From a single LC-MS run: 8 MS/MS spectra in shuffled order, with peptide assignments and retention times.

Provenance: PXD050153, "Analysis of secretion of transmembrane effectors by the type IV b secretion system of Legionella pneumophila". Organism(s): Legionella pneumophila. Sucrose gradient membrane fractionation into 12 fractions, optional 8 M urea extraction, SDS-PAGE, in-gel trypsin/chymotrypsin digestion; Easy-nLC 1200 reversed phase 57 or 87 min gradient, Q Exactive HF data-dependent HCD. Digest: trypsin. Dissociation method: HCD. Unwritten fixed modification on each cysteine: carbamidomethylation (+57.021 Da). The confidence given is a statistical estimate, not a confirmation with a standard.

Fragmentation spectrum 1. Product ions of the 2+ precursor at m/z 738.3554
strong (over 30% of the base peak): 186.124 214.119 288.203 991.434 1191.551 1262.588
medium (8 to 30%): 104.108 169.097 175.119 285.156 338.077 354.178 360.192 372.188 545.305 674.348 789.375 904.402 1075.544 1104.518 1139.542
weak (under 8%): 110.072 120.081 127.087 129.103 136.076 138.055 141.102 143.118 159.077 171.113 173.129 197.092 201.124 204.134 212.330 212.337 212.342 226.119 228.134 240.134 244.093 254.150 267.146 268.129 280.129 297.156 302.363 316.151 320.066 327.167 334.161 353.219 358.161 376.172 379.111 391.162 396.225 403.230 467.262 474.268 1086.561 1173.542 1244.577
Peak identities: 175.119 = y1 +R, 288.203 = y2 +L, 403.230 = y3 +D, 474.268 = y4 +A, 545.305 = y5 +A, 674.348 = y6 +E, 789.375 = y7 +D, 904.402 = y8 +D, 991.434 = y9 +S, 1104.518 = y10 +L, 1191.551 = y11 +S, 1262.588 = y12 +A, 214.119 = b2 +NV, 285.156 = b3 +A, 372.188 = b4 +S, 1173.542 = y11-18, 1244.577 = y12-18, 197.092 = b2-17, 267.146 = b3-18, 268.129 = b3-17, 354.178 = b4-18, 467.262 = b5-18, 186.124 = a2, 143.118 = internal VA-28, 159.077 = internal AS, 171.113 = internal VA, 173.129 = internal SL-28, 201.124 = internal SL, 316.151 = internal LSD
Hits:
#1 NVASLSDDEAADLR (0.99)
RT (min): 24.2

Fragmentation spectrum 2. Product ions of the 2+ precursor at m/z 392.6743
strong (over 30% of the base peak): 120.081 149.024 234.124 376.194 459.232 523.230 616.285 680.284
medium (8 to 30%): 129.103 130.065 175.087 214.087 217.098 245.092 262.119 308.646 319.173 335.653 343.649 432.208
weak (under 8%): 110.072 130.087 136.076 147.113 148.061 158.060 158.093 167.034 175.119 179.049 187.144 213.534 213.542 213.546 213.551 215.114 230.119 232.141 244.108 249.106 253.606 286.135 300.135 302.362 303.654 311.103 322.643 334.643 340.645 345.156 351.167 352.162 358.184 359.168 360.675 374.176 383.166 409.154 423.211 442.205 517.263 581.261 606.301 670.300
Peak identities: 175.119 = y1 +R, 232.141 = y2 +G, 319.173 = y3 +S, 376.194 = y4 +G, 523.230 = y5 +M[+15.9949], 670.300 = y6 +F, 335.653 = y6(2+), 262.119 = b2 +NF, 409.154 = b3 +M[+15.9949], 158.093 = y1-17, 215.114 = y2-17, 358.184 = y4-18, 359.168 = y4-17, 459.232 = y5-64, 253.606 = y5-17(2+), 606.301 = y6-64, 303.654 = y6-64(2+), 244.108 = b2-18, 245.092 = b2-17, 345.156 = b3-64, 234.124 = a2, 360.675 = precursor-64(2+), 120.081 = imm F
Hits:
#1 NFM[+15.9949]GSGR (0.99)
RT (min): 8.2

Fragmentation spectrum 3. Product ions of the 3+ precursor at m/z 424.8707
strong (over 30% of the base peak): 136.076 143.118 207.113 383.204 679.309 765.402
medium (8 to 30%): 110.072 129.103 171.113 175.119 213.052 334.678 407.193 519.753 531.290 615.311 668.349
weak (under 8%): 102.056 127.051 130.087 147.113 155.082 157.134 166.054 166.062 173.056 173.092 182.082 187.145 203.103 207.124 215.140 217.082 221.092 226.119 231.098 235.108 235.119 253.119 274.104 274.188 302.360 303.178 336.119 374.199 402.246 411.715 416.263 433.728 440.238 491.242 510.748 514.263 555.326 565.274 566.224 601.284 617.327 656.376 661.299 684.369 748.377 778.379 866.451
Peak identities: 175.119 = y1 +R, 274.188 = y2 +V, 402.246 = y3 +Q, 531.290 = y4 +E, 668.349 = y5 +H, 334.678 = y5(2+), 765.402 = y6 +P, 383.204 = y6(2+), 866.451 = y7 +T, 433.728 = y7(2+), 491.242 = y8(2+) +D, 519.753 = y9(2+) +G, 601.284 = y10(2+) +Y, 235.108 = b2 +AY, 514.263 = y4-17, 748.377 = y6-17, 374.199 = y6-18(2+), 510.748 = y9-18(2+), 207.113 = a2, 173.056 = internal GD, 207.124 = internal PH-28, 217.082 = internal DT, 221.092 = internal YG, 235.119 = internal PH, 274.104 = internal GDT, 336.119 = internal YGD, 102.056 = imm E, 110.072 = imm H, 136.076 = imm Y
Hits:
#1 AYGDTPHEQVR (0.99)
RT (min): 9.7

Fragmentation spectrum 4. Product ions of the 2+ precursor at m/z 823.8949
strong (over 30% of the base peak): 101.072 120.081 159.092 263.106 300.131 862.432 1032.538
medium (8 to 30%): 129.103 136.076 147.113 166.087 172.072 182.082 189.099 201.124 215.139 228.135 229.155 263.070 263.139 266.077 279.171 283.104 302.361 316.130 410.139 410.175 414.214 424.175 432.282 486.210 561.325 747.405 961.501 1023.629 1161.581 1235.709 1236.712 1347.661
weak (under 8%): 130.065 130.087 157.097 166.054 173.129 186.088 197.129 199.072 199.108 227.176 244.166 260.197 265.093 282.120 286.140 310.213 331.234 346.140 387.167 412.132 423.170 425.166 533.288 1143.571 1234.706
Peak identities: 147.113 = y1 +K, 260.197 = y2 +L, 331.234 = y3 +A, 432.282 = y4 +T, 561.325 = y5 +E, 747.405 = y6 +W, 862.432 = y7 +D, 961.501 = y8 +V, 1032.538 = y9 +A, 1161.581 = y10 +E, 1347.661 = y11 +W, 172.072 = b2 +NG, 300.131 = b3 +Q, 486.210 = b4 +W, 129.103 = y1-18, 130.087 = y1-17, 1143.571 = y10-18, 282.120 = b3-18, 283.104 = b3-17, 286.140 = internal AVD, 387.167 = internal WEA, 101.072 = imm Q, 159.092 = imm W
Hits:
#1 NGQWEAVDWETALK (0.99)
RT (min): 40.9

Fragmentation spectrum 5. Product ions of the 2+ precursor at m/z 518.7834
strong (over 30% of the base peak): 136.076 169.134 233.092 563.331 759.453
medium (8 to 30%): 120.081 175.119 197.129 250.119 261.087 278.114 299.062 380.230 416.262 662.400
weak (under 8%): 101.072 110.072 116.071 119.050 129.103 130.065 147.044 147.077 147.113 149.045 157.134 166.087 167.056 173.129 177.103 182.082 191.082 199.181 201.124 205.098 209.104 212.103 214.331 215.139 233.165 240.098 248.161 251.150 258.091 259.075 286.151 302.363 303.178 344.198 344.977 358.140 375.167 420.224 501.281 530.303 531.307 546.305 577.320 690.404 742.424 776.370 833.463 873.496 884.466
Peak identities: 175.119 = y1 +R, 303.178 = y2 +Q, 416.262 = y3 +L, 563.331 = y4 +F, 662.400 = y5 +V, 759.453 = y6 +P, 380.230 = y6(2+), 873.496 = y7 +N, 278.114 = b2 +YN, 375.167 = b3 +P, 286.151 = y2-17, 546.305 = y4-17, 742.424 = y6-17, 261.087 = b2-17, 358.140 = b3-17, 250.119 = a2, 169.134 = internal PV-28, 197.129 = internal PV, 212.103 = internal NP, 344.198 = internal PVF, 101.072 = imm Q, 120.081 = imm F, 136.076 = imm Y
Hits:
#1 YNPVFLQR (0.99)
RT (min): 26.8

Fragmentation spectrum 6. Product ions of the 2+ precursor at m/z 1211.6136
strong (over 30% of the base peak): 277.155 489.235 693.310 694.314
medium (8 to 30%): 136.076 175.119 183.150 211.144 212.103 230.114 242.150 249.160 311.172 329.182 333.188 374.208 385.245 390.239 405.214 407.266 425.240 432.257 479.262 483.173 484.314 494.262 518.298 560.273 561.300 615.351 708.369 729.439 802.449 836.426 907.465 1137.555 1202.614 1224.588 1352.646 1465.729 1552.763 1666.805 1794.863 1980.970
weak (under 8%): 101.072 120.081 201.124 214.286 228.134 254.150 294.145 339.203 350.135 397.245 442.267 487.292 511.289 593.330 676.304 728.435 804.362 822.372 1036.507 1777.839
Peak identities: 175.119 = y1 +R, 333.188 = y3 +GT, 432.257 = y4 +V, 561.300 = y5 +E, 708.369 = y6 +F, 836.426 = y7 +Q, 907.465 = y8 +A, 1036.507 = y9 +E, 1137.555 = y10 +T, 1224.588 = y11 +S, 1352.646 = y12 +Q, 1465.729 = y13 +L, 1552.763 = y14 +S, 1666.805 = y15 +N, 1794.863 = y16 +Q, 1980.970 = y18 +SV, 230.114 = b2 +QT, 329.182 = b3 +V, 442.267 = b4 +I, 1777.839 = y16-17, 212.103 = b2-18, 311.172 = b3-18, 425.240 = b4-17, 511.289 = b5-18, 101.072 = a1, 1202.614 = precursor-18(2+), 120.081 = imm F
Hits:
#1 QTVISVQNSLQSTEAQFEVGTR (0.99)
RT (min): 39.7

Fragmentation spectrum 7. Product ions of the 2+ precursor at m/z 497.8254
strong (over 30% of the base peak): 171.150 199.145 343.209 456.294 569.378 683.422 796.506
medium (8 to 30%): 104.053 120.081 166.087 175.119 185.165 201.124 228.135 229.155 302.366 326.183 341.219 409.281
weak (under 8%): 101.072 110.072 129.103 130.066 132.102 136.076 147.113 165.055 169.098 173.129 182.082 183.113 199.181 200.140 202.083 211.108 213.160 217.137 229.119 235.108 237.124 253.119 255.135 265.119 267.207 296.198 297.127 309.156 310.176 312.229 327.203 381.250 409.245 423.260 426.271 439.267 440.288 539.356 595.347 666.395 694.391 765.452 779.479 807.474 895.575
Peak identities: 175.119 = y1 +R, 343.209 = y3 +PA, 456.294 = y4 +L, 569.378 = y5 +L, 683.422 = y6 +N, 796.506 = y7 +I, 895.575 = y8 +V, 199.145 = b2 +VV, 312.229 = b3 +I, 426.271 = b4 +N, 539.356 = b5 +L, 326.183 = y3-17, 439.267 = y4-17, 666.395 = y6-17, 779.479 = y7-17, 409.245 = b4-17, 171.150 = a2, 169.098 = internal PA, 185.165 = internal VI-28, 200.140 = internal IN-28, 213.160 = internal VI, 228.135 = internal IN, 327.203 = internal VIN, 341.219 = internal INL, 440.288 = internal VINL
Hits:
#1 VVINLLPAR (0.99)
RT (min): 33.7

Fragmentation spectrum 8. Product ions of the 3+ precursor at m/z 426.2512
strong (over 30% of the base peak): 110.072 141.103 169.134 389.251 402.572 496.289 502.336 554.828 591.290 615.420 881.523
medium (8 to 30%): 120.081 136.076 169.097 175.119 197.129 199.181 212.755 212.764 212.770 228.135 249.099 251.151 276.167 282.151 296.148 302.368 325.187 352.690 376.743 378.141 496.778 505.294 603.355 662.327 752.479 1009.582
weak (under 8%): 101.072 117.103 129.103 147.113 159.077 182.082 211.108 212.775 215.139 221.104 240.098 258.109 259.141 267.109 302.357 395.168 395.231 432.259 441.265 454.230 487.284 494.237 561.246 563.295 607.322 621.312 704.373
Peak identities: 175.119 = y1 +R, 276.167 = y2 +T, 389.251 = y3 +L, 502.336 = y4 +L, 615.420 = y5 +L, 752.479 = y6 +H, 376.743 = y6(2+), 881.523 = y7 +E, 441.265 = y7(2+), 1009.582 = y8 +Q, 505.294 = y8(2+), 554.828 = y9(2+) +V, 603.355 = y10(2+) +P, 402.572 = y10(3+), 169.097 = b2 +AP, 662.327 = b6, 259.141 = y2-17, 432.259 = y7-18(2+), 496.289 = y8-18(2+), 496.778 = y8-17(2+), 141.103 = a2, 169.134 = internal PV-28, 197.129 = internal PV, 215.139 = internal LT, 228.135 = internal VQ, 240.098 = internal QE-18, 249.099 = internal EH-18, 251.151 = internal HL, 258.109 = internal QE, 267.109 = internal EH, 325.187 = internal PVQ, 395.168 = internal QEH, 454.230 = internal PVQE, 494.237 = internal VQEH, 591.290 = internal PVQEH, 704.373 = internal PVQEHL, 101.072 = imm Q, 110.072 = imm H
Hits:
#1 APVQEHLLLTR (0.99)
RT (min): 21.9